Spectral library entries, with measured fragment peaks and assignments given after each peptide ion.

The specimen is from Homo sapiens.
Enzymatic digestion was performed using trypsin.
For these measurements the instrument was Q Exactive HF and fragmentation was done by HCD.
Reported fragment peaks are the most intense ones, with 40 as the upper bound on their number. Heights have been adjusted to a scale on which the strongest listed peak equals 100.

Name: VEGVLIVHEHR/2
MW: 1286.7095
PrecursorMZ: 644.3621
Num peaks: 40
110.07 66 imm. H
120.08 15
129.10 100
141.07 18
159.08 11
175.12 38 y1
201.12 17 a2
226.12 17
229.12 20 b2
256.17 11
286.14 39 b3
301.13 12
312.18 16 y2
357.22 16 a4
375.24 22
377.22 14
385.21 10 b4
416.15 13
430.19 12
444.24 11
452.27 10 y7^2+
488.32 32
578.28 30 y4
612.80 19
616.38 47
621.80 75
661.32 10
677.35 43 y5
678.34 14
730.32 13
735.33 11
753.44 28
754.02 12
784.86 16
790.43 40 y6
848.92 12
849.41 11
903.52 49 y7
996.52 11
1059.61 29 y9
Certainty: firm

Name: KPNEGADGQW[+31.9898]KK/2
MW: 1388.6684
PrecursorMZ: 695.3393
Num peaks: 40
101.11 5 a1
129.10 62 y1-18
130.09 7 y1-17
147.11 20 y1
175.12 8
205.47 6
225.17 4
226.15 9 b2
257.20 15 y2-18
275.21 100 y2
539.26 6
602.96 7
605.27 5
611.07 8
617.80 7
622.28 9
623.27 5
623.91 7
631.29 17 y11^2+
637.35 6
650.30 7
651.37 12
660.34 4
673.86 5
677.36 16
677.83 9
678.35 29 y5
678.79 5
686.34 31 prec-18^2+
686.83 35 prec-17^2+
687.32 32
712.33 17 b7
897.41 12 b9
921.44 7 y8
987.38 9
1097.47 12 b10-18
1098.46 13 b10-17
1115.48 72 b10
1164.52 6 y10
1261.58 9 y11
Certainty: good